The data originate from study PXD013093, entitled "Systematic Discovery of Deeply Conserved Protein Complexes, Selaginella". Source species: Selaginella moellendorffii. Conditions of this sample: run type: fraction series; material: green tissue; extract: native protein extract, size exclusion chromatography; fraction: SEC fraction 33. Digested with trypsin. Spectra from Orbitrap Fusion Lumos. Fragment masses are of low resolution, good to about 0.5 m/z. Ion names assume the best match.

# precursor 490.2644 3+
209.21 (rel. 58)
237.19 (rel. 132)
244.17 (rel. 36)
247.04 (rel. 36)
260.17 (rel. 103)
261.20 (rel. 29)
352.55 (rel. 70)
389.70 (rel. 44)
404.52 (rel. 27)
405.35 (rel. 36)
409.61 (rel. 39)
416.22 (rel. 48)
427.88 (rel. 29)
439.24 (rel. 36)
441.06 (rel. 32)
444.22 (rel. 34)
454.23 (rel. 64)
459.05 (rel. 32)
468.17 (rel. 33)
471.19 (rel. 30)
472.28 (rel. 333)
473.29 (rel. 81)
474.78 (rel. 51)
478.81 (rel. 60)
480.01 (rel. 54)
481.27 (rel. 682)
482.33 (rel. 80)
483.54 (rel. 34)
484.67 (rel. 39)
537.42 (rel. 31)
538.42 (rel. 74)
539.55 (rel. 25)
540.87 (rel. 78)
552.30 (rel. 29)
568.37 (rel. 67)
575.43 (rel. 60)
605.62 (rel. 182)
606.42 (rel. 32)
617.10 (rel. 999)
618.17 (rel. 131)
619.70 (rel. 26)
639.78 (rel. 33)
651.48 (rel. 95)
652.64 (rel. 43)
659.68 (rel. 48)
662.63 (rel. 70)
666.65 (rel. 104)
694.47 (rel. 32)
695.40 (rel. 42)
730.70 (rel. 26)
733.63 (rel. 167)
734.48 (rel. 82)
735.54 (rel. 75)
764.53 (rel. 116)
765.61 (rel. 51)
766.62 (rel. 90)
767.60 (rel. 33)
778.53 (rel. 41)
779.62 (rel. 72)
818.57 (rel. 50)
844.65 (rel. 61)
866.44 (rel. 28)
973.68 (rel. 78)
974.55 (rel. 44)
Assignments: a2 209.21, b2 237.19, y2 260.17, b5 538.42, b5 M+1 539.55, b10(2+) 540.87, y10(2+) 568.37, y5 575.43, b11(2+) 605.62, y11(2+) 617.10, b6 651.48, b6 M+1 652.64, y12(2+) 666.65, b7 766.62, b7 M+1 767.60, y7 818.57
Likeliest peptide: HVPGFIDKADELK
Probability: 99%
Also possible: none found
Modifications: none; Formula: C67H105N17O20; Calculated monoisotopic mass: 1467.7722 Da; Precursor mass error: -0.5 ppm; Backbone bonds with an ion: 9 of 12; Neutral mass: 1467.771 Da; Order not shown by the fragments: G4-F5, A9-D10, L12-K13